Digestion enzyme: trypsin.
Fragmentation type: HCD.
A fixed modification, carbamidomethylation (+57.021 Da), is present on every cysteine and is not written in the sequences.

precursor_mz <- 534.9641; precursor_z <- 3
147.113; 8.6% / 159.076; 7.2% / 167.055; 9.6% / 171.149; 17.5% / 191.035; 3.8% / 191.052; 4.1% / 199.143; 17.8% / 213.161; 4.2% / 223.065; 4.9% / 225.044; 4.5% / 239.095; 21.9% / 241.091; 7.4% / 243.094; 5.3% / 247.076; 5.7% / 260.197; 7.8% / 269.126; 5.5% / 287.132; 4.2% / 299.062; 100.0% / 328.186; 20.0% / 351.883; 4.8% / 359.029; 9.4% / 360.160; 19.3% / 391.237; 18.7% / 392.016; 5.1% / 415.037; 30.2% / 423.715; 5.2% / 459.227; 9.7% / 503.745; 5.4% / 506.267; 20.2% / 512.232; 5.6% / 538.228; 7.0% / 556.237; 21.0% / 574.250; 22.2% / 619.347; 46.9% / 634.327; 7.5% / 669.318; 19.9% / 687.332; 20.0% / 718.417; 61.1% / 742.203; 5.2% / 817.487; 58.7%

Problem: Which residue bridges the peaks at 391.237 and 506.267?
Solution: With a residue mass of 115.027, aspartate (D) matches the gap of 115.030.

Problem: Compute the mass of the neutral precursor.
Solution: The neutral mass is 1601.870 Da, from (m/z − 1.00728) × 3.

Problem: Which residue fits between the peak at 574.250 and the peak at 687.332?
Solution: The residue mass of leucine or isoleucine (L/I) is 113.084, which matches the gap of 113.082.

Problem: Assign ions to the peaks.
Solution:
mz,ion
147.113,y1 +K
260.197,y2 +L
391.237,y3 +M
506.267,y4 +D
619.347,y5 +L
718.417,y6 +V
817.487,y7 +V
159.076,b2 +SA
287.132,b3 +Q
574.250,b6 +GTE
687.332,b7 +L
269.126,b3-H2O
556.237,b6-H2O
669.318,b7-H2O
171.149,int VV-CO
199.143,int VV
213.161,int LV
247.076,int DM
328.186,int VLD
360.160,int LDM
459.227,int VLDM

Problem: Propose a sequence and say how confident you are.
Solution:
  SAQGTELVVVLDMLK, probability 99%

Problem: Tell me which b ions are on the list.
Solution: b2, b3, b6 and b7.

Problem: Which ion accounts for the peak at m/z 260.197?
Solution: m/z 260.197 = y2; the last 2 residues (LK), charge 1+.

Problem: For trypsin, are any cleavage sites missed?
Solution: No, none.